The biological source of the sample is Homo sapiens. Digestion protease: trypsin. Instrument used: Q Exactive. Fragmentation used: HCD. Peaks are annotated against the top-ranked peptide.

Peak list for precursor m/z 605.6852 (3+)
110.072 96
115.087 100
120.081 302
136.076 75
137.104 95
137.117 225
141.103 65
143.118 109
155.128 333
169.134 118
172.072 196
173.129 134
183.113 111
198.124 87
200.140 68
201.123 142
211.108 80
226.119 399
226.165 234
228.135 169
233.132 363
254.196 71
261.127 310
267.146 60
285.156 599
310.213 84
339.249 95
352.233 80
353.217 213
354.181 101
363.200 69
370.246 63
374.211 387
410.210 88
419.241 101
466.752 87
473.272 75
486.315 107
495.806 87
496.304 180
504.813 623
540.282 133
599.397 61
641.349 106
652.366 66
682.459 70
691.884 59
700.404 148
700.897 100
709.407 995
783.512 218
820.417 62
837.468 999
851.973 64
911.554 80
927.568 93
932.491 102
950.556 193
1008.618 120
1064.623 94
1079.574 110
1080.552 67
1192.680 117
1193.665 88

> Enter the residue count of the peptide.
The peptide is 16 residues long.

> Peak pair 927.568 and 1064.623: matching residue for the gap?
A residue mass of 137.059, that of histidine (H), matches the observed gap of 137.055.

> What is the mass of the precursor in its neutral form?
The m/z less the proton mass (1.00728), all multiplied by 3, is 1814.034 Da.

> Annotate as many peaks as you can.
110.072 imm. H | 120.081 imm. F | 137.117 y1-H2O | 155.128 y1 | 200.140 a2 | 211.108 b2-NH3 | 226.165 y2 | 228.135 b2 | 267.146 b3-H2O | 285.156 b3 | 339.249 y3 | 354.181 int(PQQ) | 486.315 y4 | 599.397 y5 | 652.366 y11-NH3^2 | 700.404 y12-H2O^2 | 700.897 y12-NH3^2 | 709.407 y12^2 | 927.568 y8 | 1064.623 y9 | 1192.680 y10

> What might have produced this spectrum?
{"INGIPQQHTQVLFIAK(+8)": "99%"}